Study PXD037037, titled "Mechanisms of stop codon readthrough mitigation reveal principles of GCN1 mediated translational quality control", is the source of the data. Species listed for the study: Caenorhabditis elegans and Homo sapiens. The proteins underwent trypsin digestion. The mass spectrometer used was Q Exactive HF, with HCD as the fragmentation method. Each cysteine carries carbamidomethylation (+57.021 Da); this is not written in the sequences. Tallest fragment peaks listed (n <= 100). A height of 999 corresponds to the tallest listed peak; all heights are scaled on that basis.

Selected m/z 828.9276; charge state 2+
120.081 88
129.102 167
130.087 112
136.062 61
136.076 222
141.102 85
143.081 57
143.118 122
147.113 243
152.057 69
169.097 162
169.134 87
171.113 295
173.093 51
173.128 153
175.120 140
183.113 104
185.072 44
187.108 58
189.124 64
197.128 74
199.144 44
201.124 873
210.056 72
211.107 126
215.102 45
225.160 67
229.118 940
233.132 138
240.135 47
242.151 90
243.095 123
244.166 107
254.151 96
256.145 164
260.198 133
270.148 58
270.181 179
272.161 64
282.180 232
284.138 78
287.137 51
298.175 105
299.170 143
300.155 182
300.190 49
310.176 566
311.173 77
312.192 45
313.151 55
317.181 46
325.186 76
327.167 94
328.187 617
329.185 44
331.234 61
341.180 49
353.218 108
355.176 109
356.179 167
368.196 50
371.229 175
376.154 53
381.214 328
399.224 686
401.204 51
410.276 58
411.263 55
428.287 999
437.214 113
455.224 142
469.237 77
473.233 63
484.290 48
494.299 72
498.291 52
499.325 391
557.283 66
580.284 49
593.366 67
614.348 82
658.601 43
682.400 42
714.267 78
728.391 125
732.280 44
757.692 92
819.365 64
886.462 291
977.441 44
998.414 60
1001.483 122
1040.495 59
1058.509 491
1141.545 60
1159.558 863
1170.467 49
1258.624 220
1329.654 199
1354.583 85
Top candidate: EVVAVTGDGTNDAPALK
Reliability: firm, 99%
PTMs: none | Elemental formula: C70H117N19O27 | Theoretical neutral mass: 1655.8366 Da | Error: +2.4 ppm | Cleavages seen: 14 of 16 | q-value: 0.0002 | Protein: Calcium-transporting ATPase (mca-2, O76833) | Residues: 751-767 | Protein's organism: Caenorhabditis elegans | Measured neutral mass: 1655.841 Da | Residues the ladder does not order: E1-V2, G9-T10
Assignments:
428.29: y4
229.12: b2
201.12: a2
1159.56: y12
399.22: b4
328.19: b3
310.18: b3-H2O
1058.51: y11
499.33: y5
381.21: b4-H2O
171.11: int. VA
886.46: y9
147.11: y1
282.18: int. PAL
1258.62: y13
1329.65: y14
270.18: int. VVA
371.23: a4
129.10: y1-H2O
169.10: int. AP
260.20: y2
211.11: b2-H2O
728.39: y7
143.12: int. VA-CO
1001.48: y10
130.09: y1-NH3
353.22: int. APAL
254.15: int. AVT-H2O
141.10: int. AP-CO
614.35: y6
272.16: int. AVT
331.23: y3
1141.55: y12-H2O
1040.50: y11-H2O
410.28: y4-H2O
411.26: y4-NH3
498.29: b5
300.19: a3
580.28: y12++
240.14: int. APA
199.14: int. VV
329.19: int. AVTG